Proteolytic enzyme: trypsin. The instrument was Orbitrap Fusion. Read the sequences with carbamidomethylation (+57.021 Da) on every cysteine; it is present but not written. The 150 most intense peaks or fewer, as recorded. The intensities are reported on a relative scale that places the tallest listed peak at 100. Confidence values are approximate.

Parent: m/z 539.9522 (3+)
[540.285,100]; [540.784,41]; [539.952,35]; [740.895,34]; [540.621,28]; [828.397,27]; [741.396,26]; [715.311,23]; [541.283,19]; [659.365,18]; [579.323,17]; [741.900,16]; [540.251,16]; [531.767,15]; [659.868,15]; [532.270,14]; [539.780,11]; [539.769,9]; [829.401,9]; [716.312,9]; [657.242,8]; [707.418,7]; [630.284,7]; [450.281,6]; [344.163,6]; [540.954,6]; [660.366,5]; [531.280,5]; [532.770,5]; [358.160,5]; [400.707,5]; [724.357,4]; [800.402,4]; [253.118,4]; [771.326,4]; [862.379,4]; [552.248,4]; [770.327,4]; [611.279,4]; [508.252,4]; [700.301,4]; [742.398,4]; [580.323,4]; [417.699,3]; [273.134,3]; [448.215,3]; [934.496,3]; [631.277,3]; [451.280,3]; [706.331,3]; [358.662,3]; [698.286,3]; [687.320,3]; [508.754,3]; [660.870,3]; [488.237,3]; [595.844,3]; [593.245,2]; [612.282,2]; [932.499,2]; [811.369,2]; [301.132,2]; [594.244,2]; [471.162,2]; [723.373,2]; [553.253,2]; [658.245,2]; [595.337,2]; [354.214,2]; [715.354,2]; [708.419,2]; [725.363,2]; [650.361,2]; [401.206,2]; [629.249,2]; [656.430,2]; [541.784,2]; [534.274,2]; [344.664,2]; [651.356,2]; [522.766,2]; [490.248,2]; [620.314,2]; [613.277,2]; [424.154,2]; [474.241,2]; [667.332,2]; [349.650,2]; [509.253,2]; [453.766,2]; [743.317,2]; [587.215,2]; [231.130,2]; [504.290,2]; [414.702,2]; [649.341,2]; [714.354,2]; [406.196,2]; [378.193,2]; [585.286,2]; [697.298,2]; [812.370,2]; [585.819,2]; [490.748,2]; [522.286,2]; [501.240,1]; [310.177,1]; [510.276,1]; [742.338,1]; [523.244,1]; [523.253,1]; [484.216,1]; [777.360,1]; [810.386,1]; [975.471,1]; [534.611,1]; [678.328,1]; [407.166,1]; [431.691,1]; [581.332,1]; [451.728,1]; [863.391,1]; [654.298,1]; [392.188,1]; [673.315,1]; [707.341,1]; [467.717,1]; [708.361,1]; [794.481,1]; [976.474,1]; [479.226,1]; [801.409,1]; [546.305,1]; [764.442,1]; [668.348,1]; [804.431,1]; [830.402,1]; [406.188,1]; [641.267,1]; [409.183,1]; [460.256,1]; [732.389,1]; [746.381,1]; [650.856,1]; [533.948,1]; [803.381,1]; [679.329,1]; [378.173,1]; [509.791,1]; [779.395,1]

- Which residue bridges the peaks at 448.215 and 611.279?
  The step is 163.064; tyrosine (Y) has residue mass 163.063 and matches it.

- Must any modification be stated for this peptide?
  No, none to report.

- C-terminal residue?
  R, that is, arginine.

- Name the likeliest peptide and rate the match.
  1. HYQVRPIIYSGER	secure

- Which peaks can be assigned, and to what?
  273.134 (a2); 301.132 (b2); 448.215 (y4); 504.290 (b8 2+); 533.948 (parent-H2O 3+); 534.274 (parent-NH3 3+); 534.611 (parent-NH3 3+ iso1); 539.952 (parent 3+); 585.819 (b9 2+); 595.337 (y10 2+); 595.844 (y10 2+ iso1); 611.279 (y5); 612.282 (y5 iso1); 649.341 (b11-NH3 2+); 650.361 (y11-H2O 2+); 659.365 (y11 2+); 659.868 (y11 2+ iso1); 660.366 (y11 2+ iso2); 660.870 (y11 2+ iso3); 667.332 (b5-NH3); 724.357 (y6); 725.363 (y6 iso1); 732.389 (y12-NH3 2+); 740.895 (y12 2+); 741.396 (y12 2+ iso1); 741.900 (y12 2+ iso2); 742.398 (y12 2+ iso3); 934.496 (y8)
Further peaks fit a co-eluting peptide: KHGNDYIFS/2 at m/z 540.76, with 253.118 (y2); 552.248 (b5); 715.311 (b6); 828.397 (b7); 975.471 (b8)